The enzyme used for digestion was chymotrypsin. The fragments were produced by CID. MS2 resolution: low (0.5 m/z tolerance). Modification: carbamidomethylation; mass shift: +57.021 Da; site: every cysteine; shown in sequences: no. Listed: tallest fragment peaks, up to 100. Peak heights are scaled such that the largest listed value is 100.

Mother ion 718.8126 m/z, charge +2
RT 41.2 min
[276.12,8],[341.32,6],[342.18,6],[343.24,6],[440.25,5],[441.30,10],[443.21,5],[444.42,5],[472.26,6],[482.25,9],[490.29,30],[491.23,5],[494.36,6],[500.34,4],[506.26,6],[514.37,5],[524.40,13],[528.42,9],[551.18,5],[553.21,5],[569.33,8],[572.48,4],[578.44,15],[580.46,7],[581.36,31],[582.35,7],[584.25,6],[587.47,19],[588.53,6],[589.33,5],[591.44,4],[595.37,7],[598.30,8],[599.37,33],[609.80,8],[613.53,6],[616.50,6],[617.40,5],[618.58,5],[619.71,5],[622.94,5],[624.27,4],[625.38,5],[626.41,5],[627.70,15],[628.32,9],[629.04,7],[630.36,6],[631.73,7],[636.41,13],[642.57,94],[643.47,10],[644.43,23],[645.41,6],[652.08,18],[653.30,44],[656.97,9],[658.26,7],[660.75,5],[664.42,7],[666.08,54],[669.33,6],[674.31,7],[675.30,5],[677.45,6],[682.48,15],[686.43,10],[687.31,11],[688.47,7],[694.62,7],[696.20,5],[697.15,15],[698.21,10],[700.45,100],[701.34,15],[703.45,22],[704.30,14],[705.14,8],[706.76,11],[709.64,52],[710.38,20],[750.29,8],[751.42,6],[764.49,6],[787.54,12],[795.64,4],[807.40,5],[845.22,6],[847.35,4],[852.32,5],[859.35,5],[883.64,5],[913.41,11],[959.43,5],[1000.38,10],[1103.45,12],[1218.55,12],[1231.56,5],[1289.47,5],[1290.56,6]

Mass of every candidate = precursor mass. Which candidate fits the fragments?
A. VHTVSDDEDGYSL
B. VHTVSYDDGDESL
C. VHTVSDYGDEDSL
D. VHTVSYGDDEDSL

D fits best. Ion types: b and y; matched: 9 for A, 9 for B, 10 for C and 12 for D.

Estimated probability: 99%
Peak identities:
506.26	b5-18
524.40	b5
578.44	y5
653.30	b12^2
687.31	b6
709.64	precursor-18^2
750.29	y7
859.35	b8
913.41	y8
1000.38	y9
1103.45	b10
1218.55	b11